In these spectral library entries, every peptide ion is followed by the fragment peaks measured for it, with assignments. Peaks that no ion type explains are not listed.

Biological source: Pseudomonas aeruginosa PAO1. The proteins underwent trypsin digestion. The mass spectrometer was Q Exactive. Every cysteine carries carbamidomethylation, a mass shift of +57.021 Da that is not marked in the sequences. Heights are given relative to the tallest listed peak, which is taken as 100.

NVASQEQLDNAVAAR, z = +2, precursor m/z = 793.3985
175.119	19	y1
186.123	98	a2
214.118	100	b2
246.157	11	y2
285.156	37	b3
317.193	50	y3
372.188	11	b4
487.294	15	y5
601.339	42	y6
716.371	55	y7
829.454	48	y8
957.514	56	y9
1086.556	49	y10
1214.606	23	y11
1301.656	88	y12
1372.678	57	y13
Confidence in the match: almost certain, 99%

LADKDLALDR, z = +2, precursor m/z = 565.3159
84.082	18	immonium K-17
86.097	85	immonium L/I
112.088	3	immonium R-17
157.134	44	a2
175.119	59	y1
185.129	24	b2
244.129	32	int. DK
290.148	5	y2
300.157	18	b3
315.169	4	int. ADK
359.159	4	int. DKD
403.233	11	y3
407.230	4	y7-17^2+
415.740	30	y7^2+
428.254	4	b4
430.196	4	int. ADKD
464.743	4	y8-17^2+
473.254	52	y8^2+
474.269	37	y4
508.773	64	y9^2+
525.268	5	b5-18
543.283	18	b5
587.353	49	y5
702.380	100	y6
727.404	4	b7
830.479	23	y7
945.502	37	y8
1016.542	13	y9
Confidence in the match: almost certain, 99%

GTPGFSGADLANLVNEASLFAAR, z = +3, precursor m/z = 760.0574
159.076	3	b2
175.118	15	y1
186.087	3	int. AN
201.086	2	int. EA
201.124	6	int. SL
216.099	5	int. SGA
219.113	3	int. FA
226.082	3	int. NE-18
228.134	4	a3
229.118	3	int. DL
244.092	11	int. NE
246.156	6	y2
302.150	3	int. PGF
315.130	3	int. NEA
317.193	12	y3
442.207	6	b5-18
460.221	6	b5
464.260	22	y4
517.236	3	int. PGFSGA
577.351	12	y5
586.259	3	b7-18
664.376	40	y6
735.412	47	y7
846.448	3	y8-18
864.452	21	y8
885.402	5	b10-18
956.449	6	b11-18
960.490	6	y9-18
961.478	11	y9-17
974.458	3	b11
978.499	100	y9
1060.541	10	y21^2+
1070.491	8	b12-18
1071.469	5	b12-17
1077.569	32	y10
1088.510	22	b12
1183.571	3	b13-18
1184.569	8	b13-17
1190.639	3	y11
1201.579	7	b13
1304.688	6	y12
Confidence in the match: almost certain, 99%

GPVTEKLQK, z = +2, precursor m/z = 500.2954
70.066	32	immonium P
72.082	28	immonium V
84.081	15	immonium K-17
86.097	23	immonium L/I
127.087	60	a2
129.102	31	y1-18
130.086	12	y1-17
147.113	24	y1
155.082	100	b2
169.133	9	int. PV-28
197.129	3	int. PV
201.124	4	int. VT
226.155	17	a3
254.149	17	b3
257.160	12	y2-18
258.143	5	y2-17
275.170	5	y2
370.247	5	y3-18
388.255	10	y3
423.260	3	y7^2+
471.786	15	y8^2+
491.289	10	precursor-18^2+
516.351	11	y4
645.396	12	y5
729.421	3	y6-17
746.440	51	y6
845.514	18	y7
Confidence in the match: almost certain, 99%

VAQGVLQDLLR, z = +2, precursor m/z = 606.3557
84.045	17	immonium Q-17
86.097	56	immonium L/I
88.040	6	immonium D
101.071	45	immonium Q
143.118	27	a2
171.112	26	b2
175.119	16	y1
186.088	7	int. QG
200.103	13	int. AQ
242.149	2	int. LQ
257.124	8	int. AQG
271.177	2	a3
285.154	10	int. QGV
288.203	8	y2
299.171	9	b3
328.197	6	a4
356.192	13	b4
401.286	15	y3
427.267	6	a5
455.263	2	b5
512.301	36	y9-18^2+
516.313	21	y4
521.305	3	y9^2+
626.361	10	y5-18
627.350	8	y5-17
644.372	39	y5
757.456	78	y6
856.525	22	y7
913.545	100	y8
1024.585	12	y9-17
1041.605	17	y9
1112.636	7	y10
Confidence in the match: highly likely, 90%

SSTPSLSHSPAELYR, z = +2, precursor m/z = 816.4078
136.076	3	immonium Y
175.119	10	y1
185.092	3	int. PS
199.107	3	int. TP
258.109	12	b3-18
338.184	4	y2
385.206	3	int. PSLS
451.265	10	y3
586.805	4	y10^2+
621.318	3	y11-18^2+
630.325	4	y11^2+
669.845	12	y12-18^2+
678.848	100	y12^2+
720.367	11	y13-18^2+
729.375	14	y13^2+
748.398	46	y6
769.386	4	a8
779.374	4	b8-18
797.382	3	b8
807.398	17	precursor-18^2+
835.429	41	y7
884.409	10	b9
972.488	39	y8
1059.521	55	y9
1172.605	5	y10
1356.690	27	y12
Confidence in the match: almost certain, 99%